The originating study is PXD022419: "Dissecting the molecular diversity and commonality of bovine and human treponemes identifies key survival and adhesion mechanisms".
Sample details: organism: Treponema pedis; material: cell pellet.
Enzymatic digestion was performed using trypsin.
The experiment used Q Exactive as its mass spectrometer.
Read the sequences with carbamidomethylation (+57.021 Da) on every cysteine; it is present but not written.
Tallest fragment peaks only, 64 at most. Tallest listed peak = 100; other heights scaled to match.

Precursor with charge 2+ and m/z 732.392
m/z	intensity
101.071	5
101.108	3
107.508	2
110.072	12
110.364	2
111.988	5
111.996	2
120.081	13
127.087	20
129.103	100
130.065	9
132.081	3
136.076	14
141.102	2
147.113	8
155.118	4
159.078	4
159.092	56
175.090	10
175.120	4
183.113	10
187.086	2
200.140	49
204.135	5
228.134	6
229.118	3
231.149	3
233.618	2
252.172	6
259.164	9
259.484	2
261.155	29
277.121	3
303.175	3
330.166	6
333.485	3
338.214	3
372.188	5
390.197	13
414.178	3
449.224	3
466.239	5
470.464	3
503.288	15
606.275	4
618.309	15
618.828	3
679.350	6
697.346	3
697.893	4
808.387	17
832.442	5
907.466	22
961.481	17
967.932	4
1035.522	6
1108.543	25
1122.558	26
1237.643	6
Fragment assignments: 147.113 [y1 +K], 204.135 [y2 +G], 261.155 [y3 +G], 390.197 [y4 +E], 503.288 [y5 +L], 618.309 [y6 +D], 832.442 [y8 +TI], 1108.543 [y10 +FE], 618.828 [y11^2 +K], 228.134 [b2 +NL], 129.103 [y1-H2O], 372.188 [y4-H2O], 338.214 [b3-H2O], 200.140 [a2], 330.166 [internal-TID], 101.108 [imm. K], 120.081 [imm. F]
Match: NLKFETIDLEGGK
Chance of being right: 99%
Modified residues: none
Formula: C65H106N16O22
Calculated monoisotopic mass: 1462.7668 Da
Intensity explained: 48%
Cleavages seen: 9 of 12
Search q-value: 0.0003
Measured neutral mass: 1462.769 Da
Order not fixed by the main ion series: N1-L2, F4-E5, T6-I7